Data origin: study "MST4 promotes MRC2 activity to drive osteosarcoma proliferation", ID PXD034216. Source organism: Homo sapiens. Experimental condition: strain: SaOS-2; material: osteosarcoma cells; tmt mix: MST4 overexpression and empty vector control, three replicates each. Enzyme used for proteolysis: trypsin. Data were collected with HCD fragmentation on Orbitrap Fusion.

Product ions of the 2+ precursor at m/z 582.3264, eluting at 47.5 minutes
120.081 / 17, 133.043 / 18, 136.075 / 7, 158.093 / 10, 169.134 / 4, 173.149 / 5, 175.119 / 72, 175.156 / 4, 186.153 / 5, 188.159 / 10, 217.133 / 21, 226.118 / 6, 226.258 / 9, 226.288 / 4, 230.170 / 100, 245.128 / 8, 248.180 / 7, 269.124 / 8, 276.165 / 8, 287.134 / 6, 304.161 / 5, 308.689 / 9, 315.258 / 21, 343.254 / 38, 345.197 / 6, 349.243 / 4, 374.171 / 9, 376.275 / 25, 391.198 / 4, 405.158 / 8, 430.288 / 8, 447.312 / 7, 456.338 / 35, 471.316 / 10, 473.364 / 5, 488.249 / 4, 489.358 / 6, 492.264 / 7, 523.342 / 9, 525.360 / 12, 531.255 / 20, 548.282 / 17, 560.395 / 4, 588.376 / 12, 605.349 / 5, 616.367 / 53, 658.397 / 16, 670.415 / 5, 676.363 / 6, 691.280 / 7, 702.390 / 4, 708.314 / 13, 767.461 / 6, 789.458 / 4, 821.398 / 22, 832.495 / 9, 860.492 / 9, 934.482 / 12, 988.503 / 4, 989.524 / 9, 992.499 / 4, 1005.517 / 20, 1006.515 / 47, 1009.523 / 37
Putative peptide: (tmt)-LLC(cam)PFER, probability 95%
Modifications: a TMT 6/10/11-plex tag on the N-terminus and carbamidomethylation on C3 | Chemical formula: C50[13C]4H87N12[15N]O13S | Monoisotopic mass: 1162.6372 Da | Precursor mass error: +0.9 ppm | Share of listed intensity explained: 60% | Bonds covered: 5 of 6 | Taxon: Homo sapiens | Order not fixed by the main ion series: P4-F5
Ions assigned: {"175.12": "y1", "304.16": "y2", "548.28": "y4", "708.31": "y5", "821.40": "y6", "343.25": "b1", "456.34": "b2", "616.37": "b3", "860.49": "b5", "989.52": "b6", "158.09": "y1-NH3", "287.13": "y2-NH3", "531.26": "y4-NH3", "691.28": "y5-NH3", "315.26": "a1", "588.38": "a3", "832.50": "a5", "217.13": "int(PF-CO)", "245.13": "int(PF)", "374.17": "int(PFE)", "405.16": "int(C(cam)PF)", "120.08": "Imm-F", "133.04": "Imm-C(cam)", "230.17": "cleaved tag"}